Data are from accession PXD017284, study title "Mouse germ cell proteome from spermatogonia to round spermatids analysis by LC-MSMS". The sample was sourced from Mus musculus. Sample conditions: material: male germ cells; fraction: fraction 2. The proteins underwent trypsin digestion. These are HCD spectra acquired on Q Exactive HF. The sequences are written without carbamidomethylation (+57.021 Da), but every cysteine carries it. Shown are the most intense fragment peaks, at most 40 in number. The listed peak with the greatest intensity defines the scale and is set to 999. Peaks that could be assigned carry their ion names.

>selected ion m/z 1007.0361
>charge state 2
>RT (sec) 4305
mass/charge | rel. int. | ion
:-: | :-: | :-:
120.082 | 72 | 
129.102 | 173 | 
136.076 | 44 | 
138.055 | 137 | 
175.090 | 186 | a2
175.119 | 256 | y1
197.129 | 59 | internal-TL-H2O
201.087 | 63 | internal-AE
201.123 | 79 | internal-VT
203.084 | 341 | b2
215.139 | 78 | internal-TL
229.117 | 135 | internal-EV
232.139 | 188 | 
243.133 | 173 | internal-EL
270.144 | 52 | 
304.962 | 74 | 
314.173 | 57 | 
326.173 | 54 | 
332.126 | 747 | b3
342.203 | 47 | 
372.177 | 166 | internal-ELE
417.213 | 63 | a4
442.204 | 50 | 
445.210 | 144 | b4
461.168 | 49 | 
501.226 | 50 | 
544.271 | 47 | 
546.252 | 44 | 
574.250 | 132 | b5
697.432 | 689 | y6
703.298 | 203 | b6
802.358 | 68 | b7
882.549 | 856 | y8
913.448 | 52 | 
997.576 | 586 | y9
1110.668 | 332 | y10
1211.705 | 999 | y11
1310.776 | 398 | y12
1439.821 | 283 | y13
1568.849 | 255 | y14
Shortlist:
- MAELEEVTLDGKPLQALR (prob. 99%)
Modifications: none | Chemical formula: C87H149N23O29S | Theoretical neutral mass: 2012.0612 Da | Error: -1.8 ppm | Share of listed intensity explained: 86% | Bond coverage: 11 of 17 | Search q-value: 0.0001 | From protein: Apoptotic chromatin condensation inducer in the nucleus (Acin1, Q9JIX8) | Order not shown by the fragments: M1-A2, G11-K12, P13-L17